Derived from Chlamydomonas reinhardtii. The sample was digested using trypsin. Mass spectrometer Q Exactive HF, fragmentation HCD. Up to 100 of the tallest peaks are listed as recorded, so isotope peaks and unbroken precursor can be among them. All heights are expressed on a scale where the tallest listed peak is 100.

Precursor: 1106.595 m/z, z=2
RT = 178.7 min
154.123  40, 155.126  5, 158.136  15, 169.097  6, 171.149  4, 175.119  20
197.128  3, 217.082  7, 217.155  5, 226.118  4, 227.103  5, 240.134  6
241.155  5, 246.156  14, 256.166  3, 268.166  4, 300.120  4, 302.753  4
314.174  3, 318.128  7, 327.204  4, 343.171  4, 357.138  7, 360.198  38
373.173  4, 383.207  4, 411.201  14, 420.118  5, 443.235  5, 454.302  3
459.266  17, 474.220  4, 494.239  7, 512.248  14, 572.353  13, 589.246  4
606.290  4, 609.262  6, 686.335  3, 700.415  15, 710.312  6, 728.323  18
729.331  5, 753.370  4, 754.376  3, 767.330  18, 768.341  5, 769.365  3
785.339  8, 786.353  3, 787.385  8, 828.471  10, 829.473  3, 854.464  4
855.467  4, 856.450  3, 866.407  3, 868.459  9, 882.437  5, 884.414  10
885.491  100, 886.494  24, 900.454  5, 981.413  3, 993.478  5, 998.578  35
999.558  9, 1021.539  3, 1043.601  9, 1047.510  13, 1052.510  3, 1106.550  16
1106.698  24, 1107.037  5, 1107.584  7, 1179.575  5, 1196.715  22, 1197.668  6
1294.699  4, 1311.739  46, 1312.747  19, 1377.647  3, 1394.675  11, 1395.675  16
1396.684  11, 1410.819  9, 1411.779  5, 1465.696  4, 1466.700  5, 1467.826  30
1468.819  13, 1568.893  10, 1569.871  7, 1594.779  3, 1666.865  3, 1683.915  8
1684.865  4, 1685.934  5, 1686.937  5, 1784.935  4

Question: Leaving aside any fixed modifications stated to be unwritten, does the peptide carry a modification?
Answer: Yes. Present: butyrylation on K10.

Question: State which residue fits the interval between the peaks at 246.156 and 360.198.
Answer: The two peaks differ by 114.042; this matches asparagine (N), residue mass 114.043.

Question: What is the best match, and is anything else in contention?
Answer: QWITDTGVDK[Butyryl]IGQQLVNAR - 90%

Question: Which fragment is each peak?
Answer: 175.119 -> y1, 246.156 -> y2, 360.198 -> y3, 459.266 -> y4, 572.353 -> y5, 700.415 -> y6, 828.471 -> y7, 885.491 -> y8, 998.578 -> y9, 1196.715 -> y10, 1311.739 -> y11, 1410.819 -> y12, 1467.826 -> y13, 1568.893 -> y14, 1683.915 -> y15, 1784.935 -> y16, 343.171 -> y3-NH3, 868.459 -> y8-NH3, 1294.699 -> y11-NH3, 1666.865 -> y15-NH3, 411.201 -> b3-NH3, 512.248 -> b4-NH3, 728.323 -> b6-NH3, 785.339 -> b7-NH3, 884.414 -> b8-NH3, 217.082 -> TD internal, 300.120 -> TDT-H2O internal, 314.174 -> DK[Butyryl] internal, 318.128 -> TDT internal, 327.204 -> LVN internal, 373.173 -> DTGV internal, 729.331 -> b6-NH3 13C, 829.473 -> y7 13C, 886.494 -> y8 13C, 1312.747 -> y11 13C, 1468.819 -> y13 13C

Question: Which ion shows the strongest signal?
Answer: That's y8 at m/z 885.491, in other words the last 8 residues (GQQLVNAR), charge 1+.

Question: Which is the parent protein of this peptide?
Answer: Ribulose bisphosphate carboxylase/oxygenase activase, chloroplastic (P23489), residues 332 to 350 (other genes whose proteins hold it: 1).

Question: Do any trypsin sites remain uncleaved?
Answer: There are none.